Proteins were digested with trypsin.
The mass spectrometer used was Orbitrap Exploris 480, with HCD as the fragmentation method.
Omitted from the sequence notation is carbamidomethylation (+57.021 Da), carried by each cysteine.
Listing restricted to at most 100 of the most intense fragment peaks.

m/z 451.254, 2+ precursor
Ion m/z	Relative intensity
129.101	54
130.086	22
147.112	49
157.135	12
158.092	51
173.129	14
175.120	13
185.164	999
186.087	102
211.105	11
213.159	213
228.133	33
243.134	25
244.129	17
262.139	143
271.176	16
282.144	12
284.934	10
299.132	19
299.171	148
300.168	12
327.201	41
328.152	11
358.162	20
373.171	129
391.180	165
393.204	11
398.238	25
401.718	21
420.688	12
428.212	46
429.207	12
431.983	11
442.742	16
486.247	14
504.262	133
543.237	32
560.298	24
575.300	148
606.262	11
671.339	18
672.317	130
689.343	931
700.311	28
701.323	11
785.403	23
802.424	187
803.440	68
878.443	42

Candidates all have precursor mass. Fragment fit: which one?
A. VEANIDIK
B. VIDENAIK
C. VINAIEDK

Candidate C, VINAIEDK. Match counts for b and y ions: 3 for A, 5 for B and 11 for C.

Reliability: confident
Peak identities:
ion	m/z
y1 +K	147.112
y2 +D	262.139
y3 +E	391.180
y4 +I	504.262
y5 +A	575.300
y6 +N	689.343
y7 +I	802.424
y7++	401.718
b2 +VI	213.159
b3 +N	327.201
b4 +A	398.238
y1-H2O	129.101
y1-NH3	130.086
y2-H2O	244.129
y3-H2O	373.171
y6-H2O	671.339
y6-NH3	672.317
y7-NH3	785.403
y7-NH3++	393.204
a2	185.164
p-NH3++	442.742
internal NA-CO	158.092
internal NA	186.087
internal IN	228.133
internal IE	243.134
internal INA	299.171
internal IED	358.162
internal NAIE	428.212